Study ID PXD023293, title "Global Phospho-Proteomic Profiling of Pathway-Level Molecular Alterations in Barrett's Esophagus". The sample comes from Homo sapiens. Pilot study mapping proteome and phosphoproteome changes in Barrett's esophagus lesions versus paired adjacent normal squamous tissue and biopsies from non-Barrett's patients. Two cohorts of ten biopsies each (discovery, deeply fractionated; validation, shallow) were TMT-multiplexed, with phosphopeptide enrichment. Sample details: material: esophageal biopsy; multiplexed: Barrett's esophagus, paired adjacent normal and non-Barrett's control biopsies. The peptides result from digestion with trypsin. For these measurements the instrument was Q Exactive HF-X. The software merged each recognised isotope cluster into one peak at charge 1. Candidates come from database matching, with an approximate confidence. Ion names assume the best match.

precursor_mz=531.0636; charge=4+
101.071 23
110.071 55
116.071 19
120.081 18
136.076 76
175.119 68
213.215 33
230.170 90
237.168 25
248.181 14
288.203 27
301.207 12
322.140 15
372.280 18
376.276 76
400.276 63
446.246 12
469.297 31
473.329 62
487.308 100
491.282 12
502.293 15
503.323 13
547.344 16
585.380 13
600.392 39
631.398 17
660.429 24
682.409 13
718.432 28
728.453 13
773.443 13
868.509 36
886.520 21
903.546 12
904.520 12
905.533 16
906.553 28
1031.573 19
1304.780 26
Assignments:
376.276 → y1 +K[+229.1629]
473.329 → y2 +P
237.168 → y2^2
631.398 → y4 +TG
718.432 → y5 +S
301.207 → b1 +[+229.1629]-A
400.276 → b2 +V
487.308 → b3 +S
600.392 → b4 +I
728.453 → b5 +Q
886.520 → b7 +TG
469.297 → b3-H2O
868.509 → b7-H2O
1031.573 → b8-H2O
372.280 → a2
322.140 → internal-TGY
101.071 → Imm-Q
136.076 → Imm-Y
230.170 → intact tag
What it could be:
- [+229.1629]-AVSIQTGYLIQSTGPK[+229.1629] [very high, 99%]
PTMs: a TMT 6/10/11-plex tag on the N-terminus and a TMT 6/10/11-plex tag on K16
Monoisotopic mass: 2120.2247 Da
Mass error: +0.3 ppm
Bond coverage: 10 of 15
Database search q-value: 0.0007
Source protein: START domain-containing protein 10 (STARD10, Q9Y365)
Protein positions: 164-179
Species: Homo sapiens
Observed mass: 2120.225 Da
Order not fixed by the main ion series: T6-G7, Y8-Q11, T13-G14